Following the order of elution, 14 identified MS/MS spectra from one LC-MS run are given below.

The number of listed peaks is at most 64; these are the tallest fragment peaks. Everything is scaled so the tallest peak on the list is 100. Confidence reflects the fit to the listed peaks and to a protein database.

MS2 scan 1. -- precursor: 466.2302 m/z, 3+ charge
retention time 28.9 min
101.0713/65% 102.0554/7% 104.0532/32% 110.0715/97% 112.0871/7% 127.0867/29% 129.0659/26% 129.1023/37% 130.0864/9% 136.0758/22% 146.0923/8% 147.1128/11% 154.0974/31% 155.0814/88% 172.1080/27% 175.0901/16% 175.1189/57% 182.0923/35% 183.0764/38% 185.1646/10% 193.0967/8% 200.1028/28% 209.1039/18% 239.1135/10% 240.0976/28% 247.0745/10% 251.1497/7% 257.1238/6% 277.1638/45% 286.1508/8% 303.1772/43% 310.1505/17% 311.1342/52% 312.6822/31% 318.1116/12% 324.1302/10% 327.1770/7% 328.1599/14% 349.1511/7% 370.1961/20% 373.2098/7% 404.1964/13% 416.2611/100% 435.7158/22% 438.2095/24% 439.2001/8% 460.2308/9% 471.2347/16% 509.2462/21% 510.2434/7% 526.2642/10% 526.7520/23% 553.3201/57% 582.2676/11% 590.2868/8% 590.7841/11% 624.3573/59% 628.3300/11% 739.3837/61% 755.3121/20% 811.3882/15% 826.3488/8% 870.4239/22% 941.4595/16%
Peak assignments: y(1) = 175.1189, y(2) = 303.1772, y(3) = 416.2611, y(4) = 553.3201, y(4)^2 = 277.1638, y(5) = 624.3573, y(5)^2 = 312.6822, y(6) = 739.3837, y(6)^2 = 370.1961, y(7) = 870.4239, y(7)^2 = 435.7158, y(8) = 941.4595, y(8)^2 = 471.2347, b(2) = 200.1028, b(3) = 328.1599, y(2)-17 = 286.1508, y(9)-17^2 = 526.7520, y(10)-18^2 = 590.2868, y(10)-17^2 = 590.7841, b(2)-18 = 182.0923, b(2)-17 = 183.0764, b(3)-18 = 310.1505, b(3)-17 = 311.1342, b(4)-18 = 438.2095, b(5)-18 = 509.2462, b(7)-18 = 755.3121, b(8)-18 = 826.3488, a(1) = 101.0713, a(2) = 172.1080, precursor-18^3 = 460.2308, internal-AH = 209.1039, internal-MD = 247.0745, internal-HL = 251.1497, internal-QQ = 257.1238, internal-AMD = 318.1116, internal-DAH = 324.1302, Imm-M = 104.0532, Imm-H = 110.0715, Imm-R-17 = 112.0871
Call: QAQQAMDAHLQR (prob. 99%)
PTMs: none
Calculated mass: 1395.6677 Da
Backbone bonds with an ion: 10 of 11
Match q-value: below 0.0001
Residues whose order the peaks leave open: Q1-A2

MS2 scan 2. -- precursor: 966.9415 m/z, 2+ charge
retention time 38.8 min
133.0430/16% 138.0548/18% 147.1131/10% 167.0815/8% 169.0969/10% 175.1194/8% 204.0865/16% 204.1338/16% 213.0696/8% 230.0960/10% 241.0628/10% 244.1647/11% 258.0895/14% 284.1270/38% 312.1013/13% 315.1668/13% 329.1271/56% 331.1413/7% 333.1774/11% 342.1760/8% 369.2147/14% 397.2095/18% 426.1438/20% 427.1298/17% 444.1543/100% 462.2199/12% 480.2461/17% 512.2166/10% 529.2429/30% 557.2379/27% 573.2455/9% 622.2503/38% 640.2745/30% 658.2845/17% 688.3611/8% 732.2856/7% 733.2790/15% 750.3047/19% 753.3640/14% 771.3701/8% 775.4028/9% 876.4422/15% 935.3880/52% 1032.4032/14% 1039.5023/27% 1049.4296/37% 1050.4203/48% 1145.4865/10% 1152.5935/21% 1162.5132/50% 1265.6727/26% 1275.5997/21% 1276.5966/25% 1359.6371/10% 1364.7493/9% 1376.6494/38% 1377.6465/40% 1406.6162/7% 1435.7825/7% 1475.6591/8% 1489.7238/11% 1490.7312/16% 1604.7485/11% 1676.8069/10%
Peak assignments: y(1) = 147.1131, y(2) = 204.1338, y(3) = 333.1774, y(4) = 462.2199, y(5) = 622.2503, y(6) = 750.3047, y(8) = 935.3880, y(9) = 1049.4296, y(10) = 1162.5132, y(11) = 1275.5997, y(12) = 1376.6494, y(13) = 1489.7238, y(14) = 1604.7485, b(2) = 258.0895, b(3) = 329.1271, b(4) = 444.1543, b(5) = 557.2379, b(6) = 658.2845, b(7) = 771.3701, y(3)-18 = 315.1668, y(6)-17 = 733.2790, y(9)-17 = 1032.4032, y(10)-17 = 1145.4865, y(10)-17^2 = 573.2455, b(4)-18 = 426.1438, b(6)-18 = 640.2745, b(7)-18 = 753.3640, a(1) = 133.0430, a(2) = 230.0960, a(5) = 529.2429, internal-PA = 169.0969, internal-PADI = 397.2095, y(11) isotope = 1276.5966, y(12) isotope = 1377.6465, y(13) isotope = 1490.7312
Call: C(+57.02)PADITILNGQQC(+57.02)EEGK (prob. 99%)
PTMs: carbamidomethylation on C1 and carbamidomethylation on C13
Calculated mass: 1931.8717 Da
Backbone bonds with an ion: 14 of 16
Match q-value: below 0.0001
Residues whose order the peaks leave open: C1-P2, G10-Q11

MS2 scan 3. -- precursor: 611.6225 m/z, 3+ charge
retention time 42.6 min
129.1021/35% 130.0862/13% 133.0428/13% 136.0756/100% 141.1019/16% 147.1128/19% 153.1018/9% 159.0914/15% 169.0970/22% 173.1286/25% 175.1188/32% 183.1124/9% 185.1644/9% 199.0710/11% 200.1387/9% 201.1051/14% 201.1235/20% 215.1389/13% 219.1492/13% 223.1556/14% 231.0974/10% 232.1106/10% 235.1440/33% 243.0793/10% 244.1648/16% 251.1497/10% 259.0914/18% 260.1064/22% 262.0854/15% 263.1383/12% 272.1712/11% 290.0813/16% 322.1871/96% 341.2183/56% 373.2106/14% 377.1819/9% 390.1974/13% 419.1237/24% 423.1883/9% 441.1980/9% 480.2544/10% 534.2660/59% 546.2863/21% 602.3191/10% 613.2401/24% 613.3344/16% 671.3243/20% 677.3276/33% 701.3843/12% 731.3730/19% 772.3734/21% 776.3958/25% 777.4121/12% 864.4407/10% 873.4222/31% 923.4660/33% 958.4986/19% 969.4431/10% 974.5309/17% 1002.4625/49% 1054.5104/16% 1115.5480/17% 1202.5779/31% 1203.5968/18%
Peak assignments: y(1) = 175.1188, y(2) = 322.1871, y(4) = 534.2660, y(5) = 671.3243, y(6) = 772.3734, y(7) = 873.4222, y(8) = 1002.4625, y(9) = 1115.5480, y(10) = 1202.5779, b(2) = 260.1064, a(2) = 232.1106, internal-C(+57.02)EE = 419.1237, Imm-C(cam) = 133.0428
Call: VC(+57.02)EELSIETTHPDFR (prob. 99%)
PTMs: carbamidomethylation on C2
Calculated mass: 1831.8411 Da
Backbone bonds with an ion: 10 of 14
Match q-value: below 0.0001
Residues whose order the peaks leave open: V1-C2, E3-L5, P12-D13
Probably co-isolated: VYNIEFNPPK (2+, m/z 610.82): y(1) = 147.1128, y(2) = 244.1648, b(2) = 263.1383, y(3) = 341.2183, b(3) = 377.1819, y(6) = 731.3730, y(8) = 958.4986

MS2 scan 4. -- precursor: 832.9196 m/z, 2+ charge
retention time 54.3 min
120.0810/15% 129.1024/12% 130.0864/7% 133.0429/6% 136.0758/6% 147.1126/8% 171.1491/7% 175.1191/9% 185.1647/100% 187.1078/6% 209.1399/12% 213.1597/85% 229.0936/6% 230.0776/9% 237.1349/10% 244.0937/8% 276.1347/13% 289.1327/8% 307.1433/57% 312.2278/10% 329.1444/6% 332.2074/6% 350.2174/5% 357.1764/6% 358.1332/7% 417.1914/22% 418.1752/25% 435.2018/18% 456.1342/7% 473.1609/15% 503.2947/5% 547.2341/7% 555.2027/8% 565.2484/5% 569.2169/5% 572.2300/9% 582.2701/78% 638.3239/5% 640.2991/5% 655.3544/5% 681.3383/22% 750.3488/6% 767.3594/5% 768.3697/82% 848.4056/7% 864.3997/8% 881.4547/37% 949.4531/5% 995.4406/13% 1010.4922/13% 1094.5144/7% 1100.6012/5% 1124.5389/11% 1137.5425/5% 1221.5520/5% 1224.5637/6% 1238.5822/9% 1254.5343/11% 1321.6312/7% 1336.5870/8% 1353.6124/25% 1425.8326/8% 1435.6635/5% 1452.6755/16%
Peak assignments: y(1) = 147.1126, y(2) = 307.1433, y(3) = 435.2018, y(4) = 582.2701, y(5) = 681.3383, y(6) = 768.3697, y(7) = 881.4547, y(8) = 1010.4922, y(9) = 1124.5389, y(10) = 1238.5822, y(11) = 1353.6124, y(12) = 1452.6755, b(2) = 213.1597, b(3) = 312.2278, y(1)-18 = 129.1024, y(1)-17 = 130.0864, y(2)-18 = 289.1327, y(3)-18 = 417.1914, y(3)-17 = 418.1752, y(4)-17 = 565.2484, y(10)-17 = 1221.5520, y(11)-17 = 1336.5870, y(12)-17 = 1435.6635, b(7)-17 = 767.3594, a(2) = 185.1647, internal-SV = 187.1078, internal-NN = 229.0936, internal-DN = 230.0776, internal-NE = 244.0937, internal-FQ = 276.1347, internal-VDN = 329.1444, internal-NEI = 357.1764, internal-NNE = 358.1332, internal-DNNE = 473.1609, Imm-F = 120.0810, Imm-C(cam) = 133.0429
Call: LVVDNNEISVFQC(+57.02)K (prob. 99%)
PTMs: carbamidomethylation on C13
Calculated mass: 1663.8240 Da
Backbone bonds with an ion: 12 of 13
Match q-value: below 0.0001
Residues whose order the peaks leave open: L1-V2

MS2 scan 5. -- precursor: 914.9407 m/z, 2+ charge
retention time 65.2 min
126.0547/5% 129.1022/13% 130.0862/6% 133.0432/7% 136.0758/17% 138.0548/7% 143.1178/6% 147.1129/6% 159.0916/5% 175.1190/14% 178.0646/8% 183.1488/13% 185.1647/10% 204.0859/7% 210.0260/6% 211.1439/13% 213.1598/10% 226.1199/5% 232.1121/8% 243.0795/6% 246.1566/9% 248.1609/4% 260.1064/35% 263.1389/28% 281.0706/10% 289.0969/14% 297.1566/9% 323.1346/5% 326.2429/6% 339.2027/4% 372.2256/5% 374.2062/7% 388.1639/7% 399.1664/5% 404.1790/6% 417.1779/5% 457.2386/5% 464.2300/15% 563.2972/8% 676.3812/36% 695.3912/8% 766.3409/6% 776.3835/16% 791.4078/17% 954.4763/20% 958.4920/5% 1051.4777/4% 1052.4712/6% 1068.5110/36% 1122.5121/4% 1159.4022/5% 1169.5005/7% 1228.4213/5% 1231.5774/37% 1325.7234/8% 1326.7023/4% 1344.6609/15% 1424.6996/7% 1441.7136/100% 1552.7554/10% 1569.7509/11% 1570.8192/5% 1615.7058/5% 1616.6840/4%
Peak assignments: y(1) = 175.1190, y(2) = 246.1566, y(4) = 464.2300, y(5) = 563.2972, y(6) = 676.3812, y(7) = 791.4078, y(8) = 954.4763, y(9) = 1068.5110, y(10) = 1231.5774, y(11) = 1344.6609, y(12) = 1441.7136, b(2) = 260.1064, b(3) = 388.1639, y(12)-17 = 1424.6996, y(13)-17 = 1552.7554, y(13)-18^2 = 776.3835, a(2) = 232.1121, internal-PL-28 = 183.1488, internal-LV-28 = 185.1647, internal-PL = 211.1439, internal-LV = 213.1598, internal-QP = 226.1199, internal-C(+57.02)Q = 289.0969, internal-QPL = 339.2027, internal-PLY = 374.2062, internal-PLYNYD = 766.3409, Imm-C(cam) = 133.0432, Imm-Y = 136.0758
Call: VC(+57.02)QPLYNYDLVSMAR (prob. 99%)
PTMs: carbamidomethylation on C2
Calculated mass: 1827.8648 Da
Backbone bonds with an ion: 12 of 14
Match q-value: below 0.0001
Residues whose order the peaks leave open: V1-C2, S12-M13

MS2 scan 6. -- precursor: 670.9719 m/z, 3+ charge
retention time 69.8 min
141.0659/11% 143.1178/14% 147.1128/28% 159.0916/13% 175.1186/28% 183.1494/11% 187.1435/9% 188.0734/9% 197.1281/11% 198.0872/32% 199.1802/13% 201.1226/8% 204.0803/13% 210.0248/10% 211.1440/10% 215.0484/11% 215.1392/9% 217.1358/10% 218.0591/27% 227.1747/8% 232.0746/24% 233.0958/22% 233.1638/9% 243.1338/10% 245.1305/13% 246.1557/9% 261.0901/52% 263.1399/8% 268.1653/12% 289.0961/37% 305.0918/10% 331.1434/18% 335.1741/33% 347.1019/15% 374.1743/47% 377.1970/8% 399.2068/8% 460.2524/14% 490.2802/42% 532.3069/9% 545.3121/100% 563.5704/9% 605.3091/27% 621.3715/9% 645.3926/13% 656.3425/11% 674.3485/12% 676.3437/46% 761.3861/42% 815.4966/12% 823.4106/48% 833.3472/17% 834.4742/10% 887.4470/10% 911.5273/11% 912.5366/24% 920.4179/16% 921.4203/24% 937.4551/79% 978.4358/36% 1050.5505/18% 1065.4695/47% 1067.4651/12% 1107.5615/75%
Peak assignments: y(1) = 147.1128, y(3) = 335.1741, y(5) = 545.3121, y(6) = 674.3485, y(7) = 761.3861, y(8) = 921.4203, y(9) = 978.4358, y(10) = 1065.4695, b(2) = 261.0901, b(3) = 374.1743, b(7) = 833.3472, y(6)-18 = 656.3425, a(2) = 233.0958, internal-PLG = 268.1653, internal-SGC(+57.02) = 305.0918, internal-LGC(+57.02) = 331.1434, internal-GC(+57.02)E = 347.1019, internal-PLGM = 399.2068
Call: MELLGC(+57.02)ELSGC(+57.02)SEPLGMK (prob. 99%)
PTMs: carbamidomethylation on C6 and carbamidomethylation on C11
Calculated mass: 2009.8930 Da
Backbone bonds with an ion: 11 of 17
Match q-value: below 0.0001
Residues whose order the peaks leave open: M1-E2, L4-E7, P14-L15, G16-M17

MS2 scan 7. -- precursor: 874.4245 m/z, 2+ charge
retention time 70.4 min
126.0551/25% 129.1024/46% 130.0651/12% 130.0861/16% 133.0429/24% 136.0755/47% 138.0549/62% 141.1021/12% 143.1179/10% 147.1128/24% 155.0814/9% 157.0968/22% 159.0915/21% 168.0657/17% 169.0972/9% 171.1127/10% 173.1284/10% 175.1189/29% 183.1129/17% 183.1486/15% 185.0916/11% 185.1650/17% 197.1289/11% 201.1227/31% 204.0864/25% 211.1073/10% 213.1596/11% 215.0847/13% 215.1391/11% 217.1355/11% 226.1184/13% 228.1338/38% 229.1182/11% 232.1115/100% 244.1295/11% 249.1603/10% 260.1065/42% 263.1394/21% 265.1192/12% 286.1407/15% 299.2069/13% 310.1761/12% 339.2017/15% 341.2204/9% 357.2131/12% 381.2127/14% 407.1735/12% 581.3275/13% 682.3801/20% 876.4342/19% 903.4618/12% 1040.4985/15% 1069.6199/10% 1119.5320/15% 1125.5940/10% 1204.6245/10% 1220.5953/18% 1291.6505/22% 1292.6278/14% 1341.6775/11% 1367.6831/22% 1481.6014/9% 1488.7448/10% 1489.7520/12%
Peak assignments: y(1) = 147.1128, y(2) = 310.1761, y(3) = 381.2127, y(5) = 581.3275, y(6) = 682.3801, y(10) = 1125.5940, y(12) = 1341.6775, y(13) = 1488.7448, b(2) = 260.1065, b(3) = 407.1735, y(1)-18 = 129.1024, y(1)-17 = 130.0861, a(1) = 133.0429, a(2) = 232.1115, Imm-Y = 136.0755, y(13) isotope = 1489.7520
Call: C(+57.02)VFSEC(+57.02)GLLTTVAYK (prob. 99%)
PTMs: carbamidomethylation on C1 and carbamidomethylation on C6
Calculated mass: 1746.8321 Da
Backbone bonds with an ion: 8 of 14
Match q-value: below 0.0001
Residues whose order the peaks leave open: C1-V2, S4-E5, C6-L9, T11-V12

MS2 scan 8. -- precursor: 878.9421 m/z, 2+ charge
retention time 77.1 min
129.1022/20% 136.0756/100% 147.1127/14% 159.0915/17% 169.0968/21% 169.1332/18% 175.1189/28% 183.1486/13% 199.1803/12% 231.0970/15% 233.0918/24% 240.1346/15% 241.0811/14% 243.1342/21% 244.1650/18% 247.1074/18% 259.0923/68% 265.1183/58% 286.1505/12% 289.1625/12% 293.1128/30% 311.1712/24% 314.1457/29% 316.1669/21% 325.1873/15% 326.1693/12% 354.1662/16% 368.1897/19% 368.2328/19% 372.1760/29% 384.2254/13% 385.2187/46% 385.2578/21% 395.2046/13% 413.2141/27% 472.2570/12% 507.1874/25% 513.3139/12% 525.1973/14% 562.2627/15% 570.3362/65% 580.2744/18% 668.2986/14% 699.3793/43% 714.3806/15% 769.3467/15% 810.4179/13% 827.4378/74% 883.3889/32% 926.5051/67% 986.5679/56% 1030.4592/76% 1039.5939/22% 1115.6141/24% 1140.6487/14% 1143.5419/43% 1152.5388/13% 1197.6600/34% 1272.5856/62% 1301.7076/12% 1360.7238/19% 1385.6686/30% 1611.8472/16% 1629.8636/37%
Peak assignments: y(1) = 147.1127, y(2) = 244.1650, y(9) = 986.5679, y(10) = 1115.6141, y(12) = 1301.7076, b(2) = 293.1128, y(1)-18 = 129.1022, y(4)-18 = 384.2254, y(11)-17 = 1197.6600, b(4)-18 = 525.1973, a(2) = 265.1183, internal-PLN = 325.1873, internal-VEP = 326.1693, internal-PLNF = 472.2570, Imm-Y = 136.0756
Call: EYYSVEPLNFLGTPK (prob. 90%)
PTMs: none
Calculated mass: 1755.8720 Da
Backbone bonds with an ion: 6 of 14
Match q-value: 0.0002
Residues whose order the peaks leave open: E1-Y2, S4-V5, P7-T13
Probably co-isolated: EEIIEIFNTYSENR (2+, m/z 878.92): y(1) = 175.1189, b(2) = 259.0923, y(2) = 289.1625, b(3) = 372.1760, y(5) = 668.2986, y(6) = 769.3467, y(7) = 883.3889, y(8) = 1030.4592, y(9) = 1143.5419, y(10) = 1272.5856, y(11) = 1385.6686

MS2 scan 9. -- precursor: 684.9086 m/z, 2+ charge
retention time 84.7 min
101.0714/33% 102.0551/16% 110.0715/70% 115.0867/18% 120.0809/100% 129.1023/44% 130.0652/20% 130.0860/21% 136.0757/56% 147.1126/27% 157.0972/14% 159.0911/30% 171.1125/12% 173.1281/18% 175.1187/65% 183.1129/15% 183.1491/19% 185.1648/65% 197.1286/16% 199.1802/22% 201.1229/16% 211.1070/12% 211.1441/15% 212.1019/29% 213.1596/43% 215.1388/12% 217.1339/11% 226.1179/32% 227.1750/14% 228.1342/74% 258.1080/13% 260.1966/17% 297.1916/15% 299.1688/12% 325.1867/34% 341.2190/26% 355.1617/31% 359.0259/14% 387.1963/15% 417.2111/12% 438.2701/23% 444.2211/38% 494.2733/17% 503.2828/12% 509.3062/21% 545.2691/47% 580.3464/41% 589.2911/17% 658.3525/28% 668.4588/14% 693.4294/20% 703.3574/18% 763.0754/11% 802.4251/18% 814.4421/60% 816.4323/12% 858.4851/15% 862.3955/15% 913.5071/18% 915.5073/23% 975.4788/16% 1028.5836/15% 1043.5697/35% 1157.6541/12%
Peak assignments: y(1) = 147.1126, y(5) = 503.2828, y(7) = 703.3574, y(8) = 802.4251, y(9) = 915.5073, y(10) = 1028.5836, b(2) = 228.1342, b(3) = 341.2190, y(1)-18 = 129.1023, y(1)-17 = 130.0860, b(2)-17 = 211.1070, Imm-E = 102.0551
Call: LNIIIVAEGAIDK (prob. 90%)
PTMs: none
Calculated mass: 1367.8024 Da
Backbone bonds with an ion: 7 of 12
Residues whose order the peaks leave open: L1-N2, A7-E8, G9-D12

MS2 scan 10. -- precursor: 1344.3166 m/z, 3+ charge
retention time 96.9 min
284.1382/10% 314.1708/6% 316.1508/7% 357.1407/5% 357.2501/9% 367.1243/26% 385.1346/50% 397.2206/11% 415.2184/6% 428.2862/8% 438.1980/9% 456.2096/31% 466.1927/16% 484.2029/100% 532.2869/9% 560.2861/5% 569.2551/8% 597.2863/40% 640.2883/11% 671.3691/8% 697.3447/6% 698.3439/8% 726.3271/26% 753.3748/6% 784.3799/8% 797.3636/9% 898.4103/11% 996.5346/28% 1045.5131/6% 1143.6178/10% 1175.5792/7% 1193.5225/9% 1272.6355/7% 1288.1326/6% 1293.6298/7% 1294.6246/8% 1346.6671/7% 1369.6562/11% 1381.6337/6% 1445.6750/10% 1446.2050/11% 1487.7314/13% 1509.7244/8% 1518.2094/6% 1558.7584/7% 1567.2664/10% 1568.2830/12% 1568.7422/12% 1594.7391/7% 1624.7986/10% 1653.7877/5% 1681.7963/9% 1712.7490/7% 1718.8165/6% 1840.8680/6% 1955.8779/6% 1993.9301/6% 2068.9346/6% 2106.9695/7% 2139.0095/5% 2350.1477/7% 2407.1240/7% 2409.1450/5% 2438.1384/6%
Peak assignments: y(3) = 357.2501, y(4) = 428.2862, y(6) = 671.3691, y(9) = 996.5346, y(10) = 1143.6178, y(11) = 1272.6355, y(13) = 1487.7314, y(14) = 1624.7986, y(16) = 1840.8680, y(17) = 1955.8779, y(21) = 2350.1477, y(21)^2 = 1175.5792, y(27)^2 = 1567.2664, b(4) = 385.1346, b(5) = 484.2029, b(6) = 597.2863, b(7) = 726.3271, b(8) = 797.3636, b(9) = 898.4103, b(12) = 1294.6246, b(14) = 1594.7391, b(15) = 1681.7963, b(22) = 2407.1240, b(27)^2 = 1518.2094, y(26)-18^2 = 1509.7244, y(27)-17^2 = 1558.7584, b(4)-18 = 367.1243, b(5)-18 = 466.1927, a(4) = 357.1407, a(5) = 456.2096, a(15) = 1653.7877, internal-PW = 284.1382, internal-LEA = 314.1708, internal-SEV = 316.1508, internal-PWI = 397.2206, internal-LEAT = 415.2184, internal-PWIY = 560.2861, internal-PVENE = 569.2551, internal-PVENEA = 640.2883, internal-PWIYH = 697.3447, internal-PWIYHS = 784.3799
Call: (-17.03)-QGSEVLEATPWIYHSPLAIDTDHSQEFPVENEALPK (prob. 99%)
PTMs: cyclisation to pyroglutamate on the N-terminus
Calculated mass: 4029.9272 Da
Backbone bonds with an ion: 19 of 35
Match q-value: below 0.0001
Residues whose order the peaks leave open: Q1-E4, P10-I12, Y13-H14, P16-I19, T21-D22, S24-Q25, P28-E30, N31-E32, L34-K36

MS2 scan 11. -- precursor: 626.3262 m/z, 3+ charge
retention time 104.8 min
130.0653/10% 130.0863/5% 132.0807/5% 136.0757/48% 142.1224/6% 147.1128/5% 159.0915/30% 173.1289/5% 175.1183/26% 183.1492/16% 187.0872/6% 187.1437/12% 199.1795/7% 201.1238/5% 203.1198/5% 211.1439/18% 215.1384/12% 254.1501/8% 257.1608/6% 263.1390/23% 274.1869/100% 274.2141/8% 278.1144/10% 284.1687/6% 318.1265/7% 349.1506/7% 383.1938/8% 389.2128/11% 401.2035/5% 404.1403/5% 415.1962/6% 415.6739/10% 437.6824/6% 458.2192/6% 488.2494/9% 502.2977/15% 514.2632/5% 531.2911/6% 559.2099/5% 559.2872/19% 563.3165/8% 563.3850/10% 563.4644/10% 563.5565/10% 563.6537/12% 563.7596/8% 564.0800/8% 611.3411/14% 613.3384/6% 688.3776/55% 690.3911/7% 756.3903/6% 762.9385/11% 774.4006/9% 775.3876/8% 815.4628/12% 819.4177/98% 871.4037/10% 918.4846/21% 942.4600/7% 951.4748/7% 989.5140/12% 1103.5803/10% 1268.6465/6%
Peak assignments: y(1) = 175.1183, y(2) = 274.1869, y(3) = 389.2128, y(4) = 502.2977, y(5) = 688.3776, y(6) = 819.4177, y(7) = 918.4846, y(8) = 989.5140, b(2) = 215.1384, b(4) = 401.2035, b(6) = 611.3411, b(7) = 774.4006, y(2)-17 = 257.1608, b(3)-18 = 254.1501, b(4)-18 = 383.1938, b(7)-18 = 756.3903, b(9)-17 = 942.4600, a(2) = 187.1437, internal-PL-28 = 183.1492, internal-PL = 211.1439, internal-YN = 278.1144, internal-MW = 318.1265, internal-YNA = 349.1506, internal-WLD = 415.1962, internal-PLYN = 488.2494, internal-WLDV = 514.2632, internal-PLYNA = 559.2872, Imm-Y = 136.0757, Imm-W = 159.0915
Call: LTGEPLYNAVMWLDVR (prob. 99%)
PTMs: none
Calculated mass: 1875.9553 Da
Backbone bonds with an ion: 12 of 15
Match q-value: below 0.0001
Residues whose order the peaks leave open: L1-T2, G3-E4, P5-L6

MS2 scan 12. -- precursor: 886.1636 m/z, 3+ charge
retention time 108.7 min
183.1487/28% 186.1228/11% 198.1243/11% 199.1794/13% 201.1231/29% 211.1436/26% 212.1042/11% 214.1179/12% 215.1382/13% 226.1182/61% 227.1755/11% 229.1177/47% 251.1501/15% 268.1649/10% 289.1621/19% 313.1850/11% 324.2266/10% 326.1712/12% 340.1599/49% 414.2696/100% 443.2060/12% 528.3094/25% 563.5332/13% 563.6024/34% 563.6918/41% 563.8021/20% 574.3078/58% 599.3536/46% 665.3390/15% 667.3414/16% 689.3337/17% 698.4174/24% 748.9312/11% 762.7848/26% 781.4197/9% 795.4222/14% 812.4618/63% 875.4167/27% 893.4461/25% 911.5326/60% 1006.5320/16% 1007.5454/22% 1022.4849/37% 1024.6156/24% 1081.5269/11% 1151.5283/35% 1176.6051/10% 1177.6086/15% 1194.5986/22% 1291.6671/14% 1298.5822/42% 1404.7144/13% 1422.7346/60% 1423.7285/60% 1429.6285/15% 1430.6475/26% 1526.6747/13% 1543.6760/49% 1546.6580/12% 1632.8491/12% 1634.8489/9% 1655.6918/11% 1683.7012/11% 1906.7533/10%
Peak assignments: y(4) = 414.2696, y(5) = 528.3094, y(6) = 599.3536, y(7) = 698.4174, y(8) = 812.4618, y(9) = 911.5326, y(10) = 1024.6156, b(2) = 229.1177, b(7) = 893.4461, b(8) = 1006.5320, b(10) = 1194.5986, b(12) = 1422.7346, b(14) = 1632.8491, y(8)-17 = 795.4222, b(10)-18 = 1176.6051, b(12)-18 = 1404.7144, a(2) = 201.1231, internal-PGI = 268.1649, internal-VNV = 313.1850, internal-PLI = 324.2266, internal-LDP = 326.1712, internal-ANPG = 340.1599, b(12) isotope = 1423.7285
Call: VEIWDLHISTLDPLIVNVANPGIK (prob. 99%)
PTMs: none
Calculated mass: 2655.4636 Da
Backbone bonds with an ion: 12 of 23
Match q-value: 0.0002
Residues whose order the peaks leave open: V1-E2, I3-H7, S9-T10, L11-D12, P13-L14, P21-K24

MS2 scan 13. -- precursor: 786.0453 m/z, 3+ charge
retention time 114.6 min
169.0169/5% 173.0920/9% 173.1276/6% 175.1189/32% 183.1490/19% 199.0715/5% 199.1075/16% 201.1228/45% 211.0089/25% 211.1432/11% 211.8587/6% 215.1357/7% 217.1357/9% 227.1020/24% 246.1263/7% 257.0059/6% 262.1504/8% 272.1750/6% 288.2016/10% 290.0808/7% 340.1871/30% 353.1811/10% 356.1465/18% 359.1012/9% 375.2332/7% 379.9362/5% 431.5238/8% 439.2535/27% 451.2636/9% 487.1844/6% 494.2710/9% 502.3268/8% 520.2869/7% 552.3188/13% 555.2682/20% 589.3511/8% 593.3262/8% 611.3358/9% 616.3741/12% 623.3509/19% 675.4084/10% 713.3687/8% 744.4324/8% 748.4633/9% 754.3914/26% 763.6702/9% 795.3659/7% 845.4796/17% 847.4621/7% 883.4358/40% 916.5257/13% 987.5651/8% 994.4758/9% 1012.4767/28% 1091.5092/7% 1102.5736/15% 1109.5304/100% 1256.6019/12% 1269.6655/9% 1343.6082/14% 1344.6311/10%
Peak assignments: y(1) = 175.1189, y(2) = 288.2016, y(3) = 451.2636, y(4) = 552.3188, y(5) = 623.3509, y(6) = 754.3914, y(7) = 883.4358, y(8) = 1012.4767, y(9) = 1109.5304, y(9)^2 = 555.2682, y(10) = 1256.6019, b(2) = 173.0920, b(6) = 611.3358, b(12) = 1344.6311, y(8)-18 = 994.4758, y(9)-18 = 1091.5092, b(6)-18 = 593.3262, internal-PI-28 = 183.1490, internal-TP = 199.1075, internal-PI = 211.1432, internal-PE = 227.1020, internal-C(+57.02)E = 290.0808, internal-PIE = 340.1871, internal-PEE = 356.1465, internal-PIEV = 439.2535, internal-PEEM = 487.1844
Call: ATPIEVLC(+57.02)ESFPEEMATYLR (prob. 99%)
PTMs: carbamidomethylation on C8
Calculated mass: 2355.1127 Da
Backbone bonds with an ion: 12 of 19
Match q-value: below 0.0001
Residues whose order the peaks leave open: A1-T2, P3-V6, L7-S10

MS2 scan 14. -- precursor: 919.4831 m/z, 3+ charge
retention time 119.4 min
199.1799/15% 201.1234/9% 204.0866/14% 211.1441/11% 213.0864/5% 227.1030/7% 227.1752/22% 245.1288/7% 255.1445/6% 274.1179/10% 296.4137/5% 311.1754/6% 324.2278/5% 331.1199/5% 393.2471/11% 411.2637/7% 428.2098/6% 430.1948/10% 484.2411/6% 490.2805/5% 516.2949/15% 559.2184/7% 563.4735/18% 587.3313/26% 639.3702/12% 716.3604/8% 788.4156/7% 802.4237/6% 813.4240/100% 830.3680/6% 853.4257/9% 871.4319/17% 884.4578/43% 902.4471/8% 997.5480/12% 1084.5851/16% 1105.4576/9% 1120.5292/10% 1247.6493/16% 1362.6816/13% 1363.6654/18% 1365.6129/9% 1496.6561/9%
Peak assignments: y(4) = 516.2949, y(5) = 587.3313, y(6) = 716.3604, y(7) = 813.4240, y(8) = 884.4578, y(9) = 997.5480, y(10) = 1084.5851, y(11) = 1247.6493, y(12) = 1362.6816, b(2) = 274.1179, b(8) = 871.4319, y(2)-17 = 255.1445, y(9)-18^2 = 490.2805, b(8)-18 = 853.4257, internal-IL-28 = 199.1799, internal-LS = 201.1234, internal-PI = 211.1441, internal-PE = 227.1030, internal-IL = 227.1752, internal-PF = 245.1288, internal-PIL = 324.2278, internal-PILS = 411.2637, internal-PILSID = 639.3702
Call: SWAQELGVPILSIDYSLAPEAPFPR (prob. 90%)
PTMs: none
Calculated mass: 2755.4221 Da
Backbone bonds with an ion: 11 of 24
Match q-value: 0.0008
Residues whose order the peaks leave open: S1-W2, A3-V8, P9-I13, P22-R25

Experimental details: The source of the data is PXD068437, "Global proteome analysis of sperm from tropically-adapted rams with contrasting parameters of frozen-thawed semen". The sample originates from Ovis aries. The sample: strain: hair sheep. Digestion protease: trypsin. Analysis was carried out on Q Exactive Plus.